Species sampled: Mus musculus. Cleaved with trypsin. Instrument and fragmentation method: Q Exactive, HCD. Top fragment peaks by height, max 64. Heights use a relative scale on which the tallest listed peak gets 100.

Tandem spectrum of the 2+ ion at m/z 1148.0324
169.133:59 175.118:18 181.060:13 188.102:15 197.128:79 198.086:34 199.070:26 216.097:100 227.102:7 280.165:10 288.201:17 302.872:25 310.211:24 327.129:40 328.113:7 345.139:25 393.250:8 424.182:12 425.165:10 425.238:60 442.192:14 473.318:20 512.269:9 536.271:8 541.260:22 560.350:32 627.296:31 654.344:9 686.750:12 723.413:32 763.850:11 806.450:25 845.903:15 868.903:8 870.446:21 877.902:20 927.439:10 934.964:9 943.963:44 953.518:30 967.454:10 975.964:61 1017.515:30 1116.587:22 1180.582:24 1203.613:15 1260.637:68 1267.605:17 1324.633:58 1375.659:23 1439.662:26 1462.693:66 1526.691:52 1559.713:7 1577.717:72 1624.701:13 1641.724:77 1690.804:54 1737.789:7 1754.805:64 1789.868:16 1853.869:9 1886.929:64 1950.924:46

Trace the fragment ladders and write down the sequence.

The precursor ion at m/z 1148.0324 carries charge 2+, so its neutral mass is 2294.050 Da.

Reading from the C-terminal end, the y series starts at water plus a proton (19.018):
y1 175.118: +156.100 = R
y2 288.201: +113.083 = L/I
y3 473.318: +185.117 = K(+57.02)
y4 560.350: +87.032 = S
y5 723.413: +163.063 = Y
y6 870.446: +147.033 = M(+15.99)
y7 1017.515: +147.069 = F
y8 1180.582: +163.067 = Y
y9 1267.605: +87.023 = S
y10 1324.633: +57.028 = G
y11 1439.662: +115.029 = D
y12 1526.691: +87.029 = S
y13 1641.724: +115.033 = D
y14 1754.805: +113.081 = L/I
y15 1853.869: +99.064 = V
y16 1950.924: +97.055 = P
Spacing between the final y ion and MH+: 344.13 = an open gap

b ions read from the N-terminal end; the starting point is a proton (1.007):
b2 216.097: +215.090 = possibly N + T, or Q + S (order not shown)
b3 345.139: +129.042 = E
b4 442.192: +97.053 = P
b5 541.260: +99.068 = V
b6 654.344: +113.084 = L/I

These singly charged ions give only part of the sequence: (215.090 Da)EPVLDSDGSYFM[Oxidation]YSK[Carbamidomethyl]LR. Mass does not tell L from I, so L stands for either.

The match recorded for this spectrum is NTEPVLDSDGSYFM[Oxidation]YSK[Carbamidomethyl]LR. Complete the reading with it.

Gap 215.090 -> NT (215.091)
Whole peptide: calculated 2294.053 Da, measured 2294.050.

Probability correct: 0.90
Peak annotations:
  175.118 y1
  288.201 y2
  473.318 y3
  560.350 y4
  723.413 y5
  870.446 y6
  1017.515 y7
  1180.582 y8
  1267.605 y9
  1324.633 y10
  1439.662 y11
  1526.691 y12
  763.850 y12(2+)
  1641.724 y13
  1754.805 y14
  877.902 y14(2+)
  1853.869 y15
  927.439 y15(2+)
  1950.924 y16
  975.964 y16(2+)
  216.097 b2
  345.139 b3
  442.192 b4
  541.260 b5
  654.344 b6
  806.450 y6-CH4SO
  953.518 y7-CH4SO
  1116.587 y8-CH4SO
  1203.613 y9-CH4SO
  1260.637 y10-CH4SO
  1375.659 y11-CH4SO
  1462.693 y12-CH4SO
  1577.717 y13-CH4SO
  1624.701 y13-NH3
  1690.804 y14-CH4SO
  1737.789 y14-NH3
  845.903 y14-CH4SO(2+)
  868.903 y14-H2O(2+)
  1789.868 y15-CH4SO
  1886.929 y16-CH4SO
  943.963 y16-CH4SO(2+)
  967.454 y16-NH3(2+)
  198.086 b2-H2O
  199.070 b2-NH3
  327.129 b3-H2O
  328.113 b3-NH3
  424.182 b4-H2O
  425.165 b4-NH3
  188.102 a2
  169.133 int. PV-CO
  197.128 int. PV
  227.102 int. EP
  310.211 int. PVL
  425.238 int. PVLD
  512.269 int. PVLDS
  627.296 int. PVLDSD